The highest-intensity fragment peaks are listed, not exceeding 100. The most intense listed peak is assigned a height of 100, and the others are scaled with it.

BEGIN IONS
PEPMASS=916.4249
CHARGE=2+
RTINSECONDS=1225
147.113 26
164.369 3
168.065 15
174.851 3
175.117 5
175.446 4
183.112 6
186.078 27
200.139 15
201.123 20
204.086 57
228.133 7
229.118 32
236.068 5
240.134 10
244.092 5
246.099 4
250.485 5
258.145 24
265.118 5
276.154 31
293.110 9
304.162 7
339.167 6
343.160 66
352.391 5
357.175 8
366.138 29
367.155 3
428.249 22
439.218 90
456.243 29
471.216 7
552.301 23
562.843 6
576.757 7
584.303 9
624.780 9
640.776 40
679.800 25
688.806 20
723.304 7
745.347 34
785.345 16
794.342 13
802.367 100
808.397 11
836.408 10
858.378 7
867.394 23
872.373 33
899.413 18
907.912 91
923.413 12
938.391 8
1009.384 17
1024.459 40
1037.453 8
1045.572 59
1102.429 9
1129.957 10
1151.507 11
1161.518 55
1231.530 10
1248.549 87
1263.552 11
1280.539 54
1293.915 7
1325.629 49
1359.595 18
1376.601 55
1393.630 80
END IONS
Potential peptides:
1) VENLQSHDNNEIYEK 99%
Theoretical neutral mass: 1830.8384 Da
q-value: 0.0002
Fragment assignments:
* 147.113 = y1
* 276.154 = y2
* 439.218 = y3
* 552.301 = y4
* 1024.459 = y8
* 1161.518 = y9
* 1248.549 = y10
* 624.780 = y10++
* 1376.601 = y11
* 688.806 = y11++
* 745.347 = y12++
* 802.367 = y13++
* 229.118 = b2
* 343.160 = b3
* 456.243 = b4
* 584.303 = b5
* 808.397 = b7
* 923.413 = b8
* 1037.453 = b9
* 1151.507 = b10
* 1280.539 = b11
* 640.776 = b11++
* 1393.630 = b12
* 258.145 = y2-H2O
* 1231.530 = y10-NH3
* 1359.595 = y11-NH3
* 679.800 = y11-H2O++
* 858.378 = y14-NH3++
* 201.123 = a2
* 428.249 = a4
* 907.912 = precursor-NH3++
* 200.139 = internal NL-CO
* 228.133 = internal NL
* 244.092 = internal EN
* 265.118 = internal YE-CO
* 293.110 = internal YE
* 339.167 = internal ENL-H2O
* 357.175 = internal ENL
* 471.216 = internal NNEI

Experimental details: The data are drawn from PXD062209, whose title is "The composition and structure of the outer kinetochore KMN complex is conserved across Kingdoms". This sample is of Arabidopsis thaliana origin. Experimental condition: material: cell suspension culture; extract: GSrhino affinity purification, on-bead digest. The peptides come from proteins digested with trypsin. Instrument: Q Exactive.